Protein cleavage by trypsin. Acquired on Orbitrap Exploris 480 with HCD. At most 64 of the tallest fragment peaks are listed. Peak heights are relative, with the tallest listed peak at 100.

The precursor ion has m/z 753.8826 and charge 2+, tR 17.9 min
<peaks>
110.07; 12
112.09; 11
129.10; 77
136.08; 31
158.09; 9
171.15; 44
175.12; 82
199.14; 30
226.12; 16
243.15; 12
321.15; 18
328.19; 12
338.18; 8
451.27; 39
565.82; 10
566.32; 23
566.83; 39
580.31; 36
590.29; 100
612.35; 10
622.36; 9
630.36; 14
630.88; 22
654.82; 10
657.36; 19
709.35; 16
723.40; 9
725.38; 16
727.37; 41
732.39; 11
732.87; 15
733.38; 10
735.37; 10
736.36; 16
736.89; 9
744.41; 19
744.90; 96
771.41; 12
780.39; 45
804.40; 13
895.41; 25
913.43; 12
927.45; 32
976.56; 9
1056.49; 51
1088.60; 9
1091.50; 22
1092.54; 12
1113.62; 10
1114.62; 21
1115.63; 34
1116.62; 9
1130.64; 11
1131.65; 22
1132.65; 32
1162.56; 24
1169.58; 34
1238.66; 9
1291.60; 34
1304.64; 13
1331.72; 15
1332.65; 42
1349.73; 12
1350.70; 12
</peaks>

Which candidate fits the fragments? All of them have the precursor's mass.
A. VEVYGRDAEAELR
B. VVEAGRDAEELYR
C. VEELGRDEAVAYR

The answer is B. In terms of matched b and y ions, the counts are 4 for A, 17 for B and 4 for C.

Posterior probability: 99%
Fragment annotation:
112.09  Imm-R-NH3
136.08  Imm-Y
158.09  y1-NH3
171.15  a2
175.12  y1
199.14  b2
321.15  y2-NH3
328.19  b3
338.18  y2
451.27  y3
580.31  y4
590.29  y10++
612.35  b6
654.82  y11++
709.35  y5
727.37  b7
780.39  y6
895.41  y7
927.45  b9
1056.49  b10
1091.50  y9-NH3
1162.56  y10-NH3
1169.58  b11
1291.60  y11-NH3
1304.64  a12
1332.65  b12